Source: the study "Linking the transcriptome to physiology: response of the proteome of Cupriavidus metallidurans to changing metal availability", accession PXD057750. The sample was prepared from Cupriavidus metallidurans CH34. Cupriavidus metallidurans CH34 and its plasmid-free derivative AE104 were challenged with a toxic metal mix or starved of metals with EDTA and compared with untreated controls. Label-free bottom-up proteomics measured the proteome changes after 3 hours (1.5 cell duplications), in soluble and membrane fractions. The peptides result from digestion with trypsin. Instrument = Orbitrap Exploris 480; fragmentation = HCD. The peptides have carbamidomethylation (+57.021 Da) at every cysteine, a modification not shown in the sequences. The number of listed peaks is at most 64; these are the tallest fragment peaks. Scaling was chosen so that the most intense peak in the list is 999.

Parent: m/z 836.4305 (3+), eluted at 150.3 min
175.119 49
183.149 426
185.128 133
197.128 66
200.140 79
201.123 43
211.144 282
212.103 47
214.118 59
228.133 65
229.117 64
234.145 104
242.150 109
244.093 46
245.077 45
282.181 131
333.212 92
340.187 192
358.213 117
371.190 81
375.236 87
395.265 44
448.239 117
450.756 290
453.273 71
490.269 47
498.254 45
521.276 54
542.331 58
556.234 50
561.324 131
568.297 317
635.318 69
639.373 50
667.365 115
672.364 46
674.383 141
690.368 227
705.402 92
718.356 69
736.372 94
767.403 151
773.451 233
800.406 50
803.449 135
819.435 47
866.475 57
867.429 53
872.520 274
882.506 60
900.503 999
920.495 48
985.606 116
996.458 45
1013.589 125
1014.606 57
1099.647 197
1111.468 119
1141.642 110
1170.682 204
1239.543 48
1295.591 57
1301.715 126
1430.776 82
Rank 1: IAPIFYNTMEDAGALPIELDVSK
Estimated confidence: almost certain
Other contenders: none found
Matched intensity: 51%
Backbone bonds with an ion: 17 of 22
Protein's organism: Cupriavidus metallidurans
Order not shown by the fragments: I1-A2, M9-D11, G13-A14, S22-K23
Annotated peaks: 185.128 = b2; 234.145 = y2; 242.150 = internal-GAL; 244.093 = internal-DAG; 282.181 = b3; 333.212 = y3; 340.187 = internal-PIE; 358.213 = internal-PIF; 395.265 = b4; 448.239 = y4; 450.756 = y8++; 453.273 = internal-LPIE; 521.276 = internal-PIFY; 542.331 = b5; 561.324 = y5; 568.297 = internal-PIELD; 635.318 = internal-PIFYN; 667.365 = internal-PIELDV; 690.368 = y6; 705.402 = b6; 803.449 = y7; 819.435 = b7; 900.503 = y8; 920.495 = b8; 1013.589 = y9; 1141.642 = y11; 1295.591 = b11